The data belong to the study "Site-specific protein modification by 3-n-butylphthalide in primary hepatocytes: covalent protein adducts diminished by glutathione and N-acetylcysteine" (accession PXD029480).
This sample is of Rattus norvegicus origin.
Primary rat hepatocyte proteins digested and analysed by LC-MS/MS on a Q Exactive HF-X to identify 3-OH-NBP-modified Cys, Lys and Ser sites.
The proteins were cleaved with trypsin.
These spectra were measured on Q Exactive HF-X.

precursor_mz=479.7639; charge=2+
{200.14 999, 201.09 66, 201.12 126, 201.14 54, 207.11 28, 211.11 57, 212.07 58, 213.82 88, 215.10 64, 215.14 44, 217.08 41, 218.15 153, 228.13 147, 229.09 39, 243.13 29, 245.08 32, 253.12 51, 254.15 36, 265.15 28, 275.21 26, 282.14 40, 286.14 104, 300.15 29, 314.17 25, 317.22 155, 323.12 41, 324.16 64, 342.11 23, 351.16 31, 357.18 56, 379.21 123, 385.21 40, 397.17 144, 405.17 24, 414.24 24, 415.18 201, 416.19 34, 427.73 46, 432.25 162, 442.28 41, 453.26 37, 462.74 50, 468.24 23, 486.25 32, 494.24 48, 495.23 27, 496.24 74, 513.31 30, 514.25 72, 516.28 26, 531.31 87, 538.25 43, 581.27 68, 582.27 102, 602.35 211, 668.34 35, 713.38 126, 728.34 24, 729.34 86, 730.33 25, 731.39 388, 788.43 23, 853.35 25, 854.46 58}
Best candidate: NIEAVDVAK, probability 99%
Modified residues: none
Error: +0.1 ppm
Explained intensity: 58%
Cleavages seen: 6 of 8
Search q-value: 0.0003
Peptide ends: one end was not made by the enzyme
Residues whose order the peaks leave open: N1-I2, A8-K9
Marked peaks:
{200.14 999 "a2+", 201.09 66 "?", 201.12 126 "y2-NH3+", 201.14 54 "?", 207.11 28 "?", 211.11 57 "b2-NH3+", 212.07 58 "?", 213.82 88 "?", 215.10 64 "?", 215.14 44 "?", 217.08 41 "?", 218.15 153 "y2+", 228.13 147 "b2+", 229.09 39 "?", 243.13 29 "?", 245.08 32 "?", 253.12 51 "?", 254.15 36 "?", 265.15 28 "?", 275.21 26 "?", 282.14 40 "?", 286.14 104 "internal AVD", 300.15 29 "?", 314.17 25 "internal IEA", 317.22 155 "y3+", 323.12 41 "?", 324.16 64 "?", 342.11 23 "?", 351.16 31 "?", 357.18 56 "b3+", 379.21 123 "?", 385.21 40 "internal AVDV", 397.17 144 "?", 405.17 24 "?", 414.24 24 "y4-H2O+", 415.18 201 "internal EAVD", 416.19 34 "?", 427.73 46 "?", 432.25 162 "y4+", 442.28 41 "?", 453.26 37 "?", 462.74 50 "?", 468.24 23 "?", 486.25 32 "?", 494.24 48 "?", 495.23 27 "?", 496.24 74 "?", 513.31 30 "y5-H2O+", 514.25 72 "?", 516.28 26 "?", 531.31 87 "y5+", 538.25 43 "?", 581.27 68 "?", 582.27 102 "?", 602.35 211 "y6+", 668.34 35 "?", 713.38 126 "y7-H2O+", 728.34 24 "?", 729.34 86 "?", 730.33 25 "?", 731.39 388 "y7+", 788.43 23 "?", 853.35 25 "?", 854.46 58 "?"}